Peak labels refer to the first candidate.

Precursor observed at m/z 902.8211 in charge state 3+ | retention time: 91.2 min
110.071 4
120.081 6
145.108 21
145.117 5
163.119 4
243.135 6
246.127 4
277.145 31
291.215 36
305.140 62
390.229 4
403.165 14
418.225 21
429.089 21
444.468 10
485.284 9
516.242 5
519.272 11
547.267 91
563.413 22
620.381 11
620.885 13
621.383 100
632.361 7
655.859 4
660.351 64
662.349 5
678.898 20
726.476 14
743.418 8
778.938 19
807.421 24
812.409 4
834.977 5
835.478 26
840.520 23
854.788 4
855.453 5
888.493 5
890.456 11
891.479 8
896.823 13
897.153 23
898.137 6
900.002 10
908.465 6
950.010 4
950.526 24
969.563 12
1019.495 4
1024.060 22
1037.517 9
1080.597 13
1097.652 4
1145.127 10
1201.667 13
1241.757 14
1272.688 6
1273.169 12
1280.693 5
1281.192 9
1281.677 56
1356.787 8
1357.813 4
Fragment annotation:
m/z 291.215: y1 +K(+144.10)
m/z 563.413: y2 +K(+144.10)
m/z 726.476: y3 +Y
m/z 840.520: y4 +N
m/z 969.563: y5 +E
m/z 485.284: y5++
m/z 1241.757: y6 +K(+144.10)
m/z 621.383: y6++
m/z 1356.787: y7 +D
m/z 678.898: y7++
m/z 743.418: y8++ +E
m/z 778.938: y9++ +A
m/z 835.478: y10++ +L
m/z 900.002: y11++ +E
m/z 950.526: y12++ +T
m/z 1024.060: y13++ +F
m/z 1080.597: y14++ +L
m/z 1145.127: y15++ +E
m/z 1201.667: y16++ +L
m/z 305.140: b1 +(+144.10)-C(+57.02)
m/z 418.225: b2 +L
m/z 547.267: b3 +E
m/z 660.351: b4 +L
m/z 807.421: b5 +F
m/z 908.465: b6 +T
m/z 1037.517: b7 +E
m/z 891.479: y11-NH3++
m/z 890.456: b6-H2O
m/z 1019.495: b7-H2O
m/z 277.145: a1
m/z 390.229: a2
m/z 519.272: a3
m/z 632.361: a4
m/z 896.823: p-H2O+++
m/z 897.153: p-NH3+++
m/z 243.135: LE internal
m/z 120.081: F immonium
Top hit: (+144.10)-C(+57.02)LELFTELAEDK(+144.10)ENYK(+144.10)K(+144.10) (confidence 99%)
Modifications: an iTRAQ 4-plex tag on the N-terminus, carbamidomethylation on C1, an iTRAQ 4-plex tag on K12, an iTRAQ 4-plex tag on K16 and an iTRAQ 4-plex tag on K17
Monoisotopic mass: 2705.4433 Da
Intensity explained: 76%
Bonds covered: 16 of 16
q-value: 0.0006
Protein's organism: Homo sapiens
Observed mass: 2705.441 Da
Order not fixed by the main ion series: none

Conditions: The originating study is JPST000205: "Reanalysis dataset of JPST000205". The material is from Homo sapiens. The sample: strain: HCT116; material: cells; health: colorectal cancer; itraq mix: metastatic clone (116, 117) vs non-metastatic parent clone (114, 115). The protein sample was treated with trypsin for digestion. What were the spectra measured on? LTQ Orbitrap Velos.